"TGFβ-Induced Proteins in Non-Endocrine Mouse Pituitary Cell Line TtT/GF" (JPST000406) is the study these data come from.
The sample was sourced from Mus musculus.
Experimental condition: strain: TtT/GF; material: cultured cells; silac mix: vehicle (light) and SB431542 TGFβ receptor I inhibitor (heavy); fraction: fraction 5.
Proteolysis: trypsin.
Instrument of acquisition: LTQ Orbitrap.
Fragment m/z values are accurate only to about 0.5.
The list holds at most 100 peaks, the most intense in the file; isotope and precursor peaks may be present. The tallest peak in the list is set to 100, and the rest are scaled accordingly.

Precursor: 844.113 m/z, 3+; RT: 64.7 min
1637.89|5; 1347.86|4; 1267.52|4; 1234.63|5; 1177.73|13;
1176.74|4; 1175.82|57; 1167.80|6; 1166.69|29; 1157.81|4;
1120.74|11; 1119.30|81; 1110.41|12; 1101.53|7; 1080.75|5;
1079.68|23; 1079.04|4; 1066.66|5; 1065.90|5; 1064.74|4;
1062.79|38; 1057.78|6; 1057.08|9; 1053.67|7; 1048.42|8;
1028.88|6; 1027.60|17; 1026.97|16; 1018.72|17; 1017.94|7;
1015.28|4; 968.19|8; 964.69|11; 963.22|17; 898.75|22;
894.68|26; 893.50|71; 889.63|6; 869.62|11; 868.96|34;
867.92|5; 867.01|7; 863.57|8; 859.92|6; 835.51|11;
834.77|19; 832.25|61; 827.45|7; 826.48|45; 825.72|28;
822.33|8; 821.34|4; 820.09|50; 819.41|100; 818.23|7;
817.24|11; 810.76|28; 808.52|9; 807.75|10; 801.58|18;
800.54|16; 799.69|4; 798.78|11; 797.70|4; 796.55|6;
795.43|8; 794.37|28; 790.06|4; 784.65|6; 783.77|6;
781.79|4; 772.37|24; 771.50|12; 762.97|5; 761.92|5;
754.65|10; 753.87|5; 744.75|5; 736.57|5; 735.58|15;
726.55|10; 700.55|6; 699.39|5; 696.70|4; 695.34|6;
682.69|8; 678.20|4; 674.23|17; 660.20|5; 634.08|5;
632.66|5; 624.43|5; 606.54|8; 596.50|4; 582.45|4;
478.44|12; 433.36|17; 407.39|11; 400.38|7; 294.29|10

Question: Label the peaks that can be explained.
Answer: y2 +LR(+6) (294.29) | y3 +I (407.39) | y4 +A (478.44) | y5 +Q (606.54) | y6 +E (735.58) | y7 +Q (863.57) | y8 +T (964.69) | y9 +D (1079.68) | y10 +S (1166.69) | y11 +T (1267.52) | y15 (1637.89) | y15++ (819.41) | y16++ +V (868.96) | y18++ +VV (968.19) | b3 +YHV (400.38) | b5 +PV (596.50) | b6 +V (695.34) | b7 +V (794.37) | b8 +V (893.50) | b13++ (682.69) | b14++ +S (726.55) | b16++ +DT (834.77) | b17++ +Q (898.75) | b18++ +E (963.22) | b19++ +Q (1026.97) | b20++ +A (1062.79) | b21++ +I (1119.30) | b22++ +L (1175.82) | y20-H2O++ (1057.08) | b10-H2O (1101.53) | y6 isotope (736.57) | b7 isotope (795.43) | b8 isotope (894.68) | y9 isotope (1080.75) | y10 isotope (1167.80)

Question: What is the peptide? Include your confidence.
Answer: YHVPVVVVPEGSTSDTQEQAILR(+6) (very high)

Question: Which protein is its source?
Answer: Dolichyl-diphosphooligosaccharide--protein glycosyltransferase subunit 2 (Rpn2, Q9DBG6), residues 267 to 289.

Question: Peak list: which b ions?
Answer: b3, b5, b6, b7, b8, b13, b14, b16, b17, b18, b19, b20, b21 and b22.

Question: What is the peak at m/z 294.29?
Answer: Ion y2 is the peak at m/z 294.29: the last 2 residues (LR), charge 1+.

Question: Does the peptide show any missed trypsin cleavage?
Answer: Missed sites: 0.